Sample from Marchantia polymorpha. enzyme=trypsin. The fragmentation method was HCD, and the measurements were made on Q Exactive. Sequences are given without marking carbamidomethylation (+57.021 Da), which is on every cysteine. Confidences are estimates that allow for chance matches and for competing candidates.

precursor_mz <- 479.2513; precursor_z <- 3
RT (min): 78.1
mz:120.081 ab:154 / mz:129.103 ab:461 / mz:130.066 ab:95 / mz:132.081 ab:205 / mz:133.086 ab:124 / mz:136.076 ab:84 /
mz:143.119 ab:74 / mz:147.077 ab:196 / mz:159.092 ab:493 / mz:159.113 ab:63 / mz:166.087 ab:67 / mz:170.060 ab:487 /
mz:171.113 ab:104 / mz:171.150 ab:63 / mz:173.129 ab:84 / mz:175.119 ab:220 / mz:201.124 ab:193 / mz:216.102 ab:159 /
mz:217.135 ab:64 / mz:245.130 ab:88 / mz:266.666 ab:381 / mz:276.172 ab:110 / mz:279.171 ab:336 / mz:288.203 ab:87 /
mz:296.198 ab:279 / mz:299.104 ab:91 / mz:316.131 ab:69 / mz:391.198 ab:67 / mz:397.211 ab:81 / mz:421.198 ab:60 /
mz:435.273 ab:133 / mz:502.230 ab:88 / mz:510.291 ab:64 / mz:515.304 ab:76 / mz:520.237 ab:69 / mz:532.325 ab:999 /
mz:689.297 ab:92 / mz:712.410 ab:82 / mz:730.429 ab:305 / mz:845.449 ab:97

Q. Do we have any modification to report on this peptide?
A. Modifications to report: none.

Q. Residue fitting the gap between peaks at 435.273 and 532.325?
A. They sit 97.052 apart, and that matches proline (P) (residue mass 97.053).

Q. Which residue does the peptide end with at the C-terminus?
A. Arginine, i.e. R.

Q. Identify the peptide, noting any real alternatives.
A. WEFKDPTPFIR 99%

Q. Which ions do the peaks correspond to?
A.
120.08,Imm-F
159.09,Imm-W
175.12,y1
217.14,int PF-CO
245.13,int PF
266.67,y4^2
276.17,int FK
288.20,y2
316.13,b2
391.20,int FKD
435.27,y3
515.30,y4-NH3
520.24,int EFKD
532.33,y4
689.30,b5-NH3
712.41,y6-H2O
730.43,y6
845.45,y7

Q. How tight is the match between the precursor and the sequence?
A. Compared with the calculated m/z (479.2505), the error amounts to +1.7 ppm.

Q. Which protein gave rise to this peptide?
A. proline--tRNA ligase (AXG93_4448s1320, A0A176VDQ2), residues 195 to 205.

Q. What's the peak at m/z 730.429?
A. m/z 730.429 is assigned as y6, that is, the last 6 residues (PTPFIR), charge 1+.